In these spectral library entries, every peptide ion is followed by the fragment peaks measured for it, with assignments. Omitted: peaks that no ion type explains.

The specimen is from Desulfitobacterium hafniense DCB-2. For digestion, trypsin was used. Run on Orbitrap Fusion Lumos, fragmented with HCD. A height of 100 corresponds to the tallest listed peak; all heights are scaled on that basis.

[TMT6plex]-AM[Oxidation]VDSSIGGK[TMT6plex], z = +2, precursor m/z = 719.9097
230.172 100 tag ion
273.215 17 a1
301.210 26 b1
376.280 24 y1
384.249 12 b2-64
433.302 8 y2
448.248 7 b2
483.319 6 b3-64
490.324 27 y3
598.346 31 b4-64
603.409 15 y4
685.377 10 b5-64
687.911 71 precursor-64^2
690.442 10 y5
772.411 15 b6-64
777.475 34 y6
892.500 11 y7
942.519 4 b8-64
991.573 9 y8
999.538 7 b9-64
1074.609 12 y9-64
Probability correct: 99%